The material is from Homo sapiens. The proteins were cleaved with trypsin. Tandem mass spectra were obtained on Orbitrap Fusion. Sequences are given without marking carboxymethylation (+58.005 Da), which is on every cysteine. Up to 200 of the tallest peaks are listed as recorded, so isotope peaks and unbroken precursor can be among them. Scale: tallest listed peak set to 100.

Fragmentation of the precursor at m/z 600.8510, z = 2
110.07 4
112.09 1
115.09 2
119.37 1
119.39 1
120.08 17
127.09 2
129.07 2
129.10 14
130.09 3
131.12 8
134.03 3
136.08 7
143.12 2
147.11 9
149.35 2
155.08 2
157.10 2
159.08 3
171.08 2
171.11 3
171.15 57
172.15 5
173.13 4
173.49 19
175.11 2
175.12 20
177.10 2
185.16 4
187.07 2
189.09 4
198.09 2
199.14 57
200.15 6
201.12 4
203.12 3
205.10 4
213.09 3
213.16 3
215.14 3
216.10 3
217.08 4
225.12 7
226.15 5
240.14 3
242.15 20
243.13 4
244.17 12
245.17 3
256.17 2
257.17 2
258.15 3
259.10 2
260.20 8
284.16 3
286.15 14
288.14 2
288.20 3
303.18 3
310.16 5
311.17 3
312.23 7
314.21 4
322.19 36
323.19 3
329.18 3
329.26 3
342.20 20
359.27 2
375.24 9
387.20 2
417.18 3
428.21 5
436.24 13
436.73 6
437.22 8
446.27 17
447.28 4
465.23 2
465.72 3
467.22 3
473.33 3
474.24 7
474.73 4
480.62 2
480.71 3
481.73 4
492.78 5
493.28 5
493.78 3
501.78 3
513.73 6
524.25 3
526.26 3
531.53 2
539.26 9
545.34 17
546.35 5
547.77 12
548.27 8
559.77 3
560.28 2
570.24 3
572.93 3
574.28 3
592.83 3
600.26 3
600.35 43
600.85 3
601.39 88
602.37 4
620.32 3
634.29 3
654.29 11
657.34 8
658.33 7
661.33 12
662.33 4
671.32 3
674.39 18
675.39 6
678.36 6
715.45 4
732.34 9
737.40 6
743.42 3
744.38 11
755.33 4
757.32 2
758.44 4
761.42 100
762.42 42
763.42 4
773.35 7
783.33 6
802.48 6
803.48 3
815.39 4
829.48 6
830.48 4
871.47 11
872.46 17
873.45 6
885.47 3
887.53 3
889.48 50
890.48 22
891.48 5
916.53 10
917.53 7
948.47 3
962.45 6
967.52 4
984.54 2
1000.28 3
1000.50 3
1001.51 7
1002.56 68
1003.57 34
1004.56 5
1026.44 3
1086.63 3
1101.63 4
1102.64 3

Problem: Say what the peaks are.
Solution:
- 175.12: y1 +R
- 288.20: y2 +L
- 375.24: y3 +S
- 446.27: y4 +A
- 545.34: y5 +V
- 674.39: y6 +E
- 761.42: y7 +S
- 889.48: y8 +Q
- 1002.56: y9 +L
- 501.78: y9++
- 1101.63: y10 +V
- 199.14: b2 +VV
- 312.23: b3 +L
- 329.18: y6-NH3++
- 871.47: y8-H2O
- 872.46: y8-NH3
- 436.24: y8-H2O++
- 492.78: y9-H2O++
- 171.15: a2
- 143.12: internal VA-CO
- 159.08: internal AS
- 171.11: internal VA
- 173.13: internal SL-CO
- 185.16: internal VL-CO
- 189.09: internal SE-CO
- 198.09: internal QS-H2O
- 201.12: internal SL
- 213.16: internal VL
- 216.10: internal QS
- 217.08: internal SE
- 240.14: internal VAS-H2O
- 242.15: internal LQ
- 258.15: internal VAS
- 112.09: immonium R-NH3
- 172.15: a2 isotope
- 200.15: b2 isotope
- 436.73: y8-H2O++ isotope
- 447.28: y4 isotope
- 546.35: y5 isotope
- 675.39: y6 isotope
- 762.42: y7 isotope
- 763.42: y7 2nd isotope
- 890.48: y8 isotope
- 891.48: y8 2nd isotope
- 1003.57: y9 isotope
- 1004.56: y9 2nd isotope
- 1102.64: y10 isotope

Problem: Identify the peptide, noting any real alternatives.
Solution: VVLQSEVASLR
Confidence in the match: secure, 99%

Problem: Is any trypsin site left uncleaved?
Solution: No, none.

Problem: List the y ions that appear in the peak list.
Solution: y1, y2, y3, y4, y5, y6, y7, y8, y9 and y10.